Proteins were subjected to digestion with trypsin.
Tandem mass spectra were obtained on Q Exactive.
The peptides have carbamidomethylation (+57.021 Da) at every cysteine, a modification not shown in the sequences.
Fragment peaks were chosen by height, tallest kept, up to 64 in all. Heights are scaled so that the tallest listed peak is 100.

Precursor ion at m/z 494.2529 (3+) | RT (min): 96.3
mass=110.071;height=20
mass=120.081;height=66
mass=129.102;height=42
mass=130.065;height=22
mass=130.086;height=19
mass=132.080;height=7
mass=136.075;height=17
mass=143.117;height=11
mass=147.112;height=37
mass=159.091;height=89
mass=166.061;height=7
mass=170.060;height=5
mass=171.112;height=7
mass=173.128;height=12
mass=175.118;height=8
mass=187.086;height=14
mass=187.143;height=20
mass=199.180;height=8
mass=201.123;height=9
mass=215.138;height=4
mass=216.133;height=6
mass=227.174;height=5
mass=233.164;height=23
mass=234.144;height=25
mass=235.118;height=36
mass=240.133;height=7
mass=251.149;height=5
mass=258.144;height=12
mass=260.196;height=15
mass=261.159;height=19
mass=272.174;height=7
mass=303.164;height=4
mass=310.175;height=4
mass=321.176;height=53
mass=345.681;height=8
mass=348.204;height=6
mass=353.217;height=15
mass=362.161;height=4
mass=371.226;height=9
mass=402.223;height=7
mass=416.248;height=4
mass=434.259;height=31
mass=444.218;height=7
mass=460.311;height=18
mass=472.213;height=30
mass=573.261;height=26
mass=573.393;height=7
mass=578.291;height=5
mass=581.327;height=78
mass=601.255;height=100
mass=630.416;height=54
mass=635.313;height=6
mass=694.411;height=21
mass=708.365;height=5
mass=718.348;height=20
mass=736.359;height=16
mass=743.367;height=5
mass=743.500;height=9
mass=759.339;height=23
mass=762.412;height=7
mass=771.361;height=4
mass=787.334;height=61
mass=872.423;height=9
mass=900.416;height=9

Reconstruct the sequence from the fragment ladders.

A neutral mass of 1479.737 Da follows from the precursor at m/z 494.2529 with charge 3+.

The y ions, taken from the C-terminus, build up from water plus a proton (19.018):
y1 147.112: +128.094 = K
y2 234.144: +87.032 = S
y3 321.176: +87.032 = S
y4 434.259: +113.083 = L/I
y5 581.327: +147.068 = F
y6 694.411: +113.084 = L/I
From the last y ion to the whole peptide (MH+): 786.33 = residues not identified by this step

The b series goes from the N-terminus, and its starting value is a proton (1.007):
b(n) 472.213: +471.206 = residues not identified by this step
b(n) 601.255: +129.042 = E
b(n) 787.334: +186.079 = W
b(n) 900.416: +113.082 = L/I

These singly charged ions give only part of the sequence: (471.206 Da)EWLFLSSK. I and L are not distinguished.

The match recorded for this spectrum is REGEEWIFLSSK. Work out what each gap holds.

471.206 Da is REGE, whose residues add up to 471.208.
Calculated mass 1479.736 Da; observed 1479.737 Da.

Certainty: secure
Assignments: {"120.081": "imm(F)", "129.102": "y1-H2O", "130.086": "y1-NH3", "147.112": "y1", "159.091": "imm(W)", "173.128": "int LS-CO", "201.123": "int LS", "216.133": "y2-H2O", "233.164": "int IF-CO", "234.144": "y2", "261.159": "int IF", "303.164": "y3-H2O", "321.176": "y3", "416.248": "y4-H2O", "434.259": "y4", "444.218": "a4", "472.213": "b4", "573.261": "a5", "581.327": "y5", "601.255": "b5", "694.411": "y6", "759.339": "a6", "787.334": "b6", "872.423": "a7", "900.416": "b7"}